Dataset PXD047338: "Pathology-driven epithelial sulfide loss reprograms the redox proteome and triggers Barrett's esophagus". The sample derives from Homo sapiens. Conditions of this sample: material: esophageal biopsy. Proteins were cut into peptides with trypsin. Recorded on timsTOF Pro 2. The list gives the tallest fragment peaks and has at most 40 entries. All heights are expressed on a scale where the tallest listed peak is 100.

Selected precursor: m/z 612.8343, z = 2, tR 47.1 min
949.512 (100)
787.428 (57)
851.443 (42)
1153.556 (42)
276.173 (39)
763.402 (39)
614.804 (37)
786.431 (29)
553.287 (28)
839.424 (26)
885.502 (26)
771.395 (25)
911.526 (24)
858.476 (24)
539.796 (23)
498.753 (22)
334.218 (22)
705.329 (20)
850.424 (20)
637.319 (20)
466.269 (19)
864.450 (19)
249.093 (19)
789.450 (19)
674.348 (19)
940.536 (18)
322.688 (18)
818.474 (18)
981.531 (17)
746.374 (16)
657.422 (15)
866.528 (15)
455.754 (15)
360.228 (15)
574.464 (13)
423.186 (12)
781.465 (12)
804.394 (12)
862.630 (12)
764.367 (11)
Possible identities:
1. FKVSQVIM[+15.9949]EK (confidence 0.99)
Modified residues: oxidation on M8; Elemental formula: C55H93N13O16S; Intensity explained: 29%; Cleavages seen: 5 of 9; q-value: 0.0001; Protein match: PC4 and SFRS1-interacting protein (PSIP1, O75475); Location: 406-415
Fragment assignments:
- 949.512: b8
- 276.173: b2
- 763.402: y6
- 786.431: y7-CH4SO
- 885.502: y8-CH4SO
- 850.424: y7
- 746.374: y6-NH3
- 423.186: y3